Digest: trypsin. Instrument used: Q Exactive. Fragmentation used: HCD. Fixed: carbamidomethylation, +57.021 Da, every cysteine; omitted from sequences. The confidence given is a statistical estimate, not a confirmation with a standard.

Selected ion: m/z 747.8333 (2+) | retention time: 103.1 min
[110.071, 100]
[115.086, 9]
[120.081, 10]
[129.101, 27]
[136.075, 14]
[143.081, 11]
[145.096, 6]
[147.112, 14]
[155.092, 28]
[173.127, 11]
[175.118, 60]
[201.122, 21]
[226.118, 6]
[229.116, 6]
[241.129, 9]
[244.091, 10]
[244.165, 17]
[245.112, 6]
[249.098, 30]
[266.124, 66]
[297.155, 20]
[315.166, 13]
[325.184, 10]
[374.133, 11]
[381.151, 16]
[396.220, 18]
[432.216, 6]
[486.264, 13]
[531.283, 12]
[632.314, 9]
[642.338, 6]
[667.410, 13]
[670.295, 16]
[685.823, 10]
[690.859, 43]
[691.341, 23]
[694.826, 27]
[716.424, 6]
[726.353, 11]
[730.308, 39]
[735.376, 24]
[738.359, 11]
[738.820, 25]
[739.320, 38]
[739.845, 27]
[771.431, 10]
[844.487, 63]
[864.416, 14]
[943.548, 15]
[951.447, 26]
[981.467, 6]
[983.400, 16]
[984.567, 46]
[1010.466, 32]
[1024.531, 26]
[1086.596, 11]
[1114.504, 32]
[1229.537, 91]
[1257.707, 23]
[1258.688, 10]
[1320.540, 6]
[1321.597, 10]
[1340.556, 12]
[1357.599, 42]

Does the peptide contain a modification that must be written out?
No, there is none to report.

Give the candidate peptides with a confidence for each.
HQDYSEGFVAADR (confidence 99%)

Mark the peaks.
y1 = 175.118 | y4 = 432.216 | y5 = 531.283 | y7 = 735.376 | y8 = 864.416 | y9 = 951.447 | y10 = 1114.504 | y11 = 1229.537 | y12 = 1357.599 | b2 = 266.124 | b3 = 381.151 | b12 = 1320.540 | y12-NH3 = 1340.556 | y12-H2O++ = 670.295 | b2-NH3 = 249.098 | precursor-H2O++ = 738.820 | precursor-NH3++ = 739.320 | int(AA-CO) = 115.086 | int(AA) = 143.081 | int(QD) = 244.091 | imm. H = 110.071 | imm. F = 120.081 | imm. Y = 136.075

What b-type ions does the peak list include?
b2, b3 and b12.

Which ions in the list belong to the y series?
y1, y4, y5, y7, y8, y9, y10, y11 and y12.

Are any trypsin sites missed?
Count: 0.

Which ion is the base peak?
At m/z 110.071 the ion is imm. H, which denotes the immonium ion of histidine.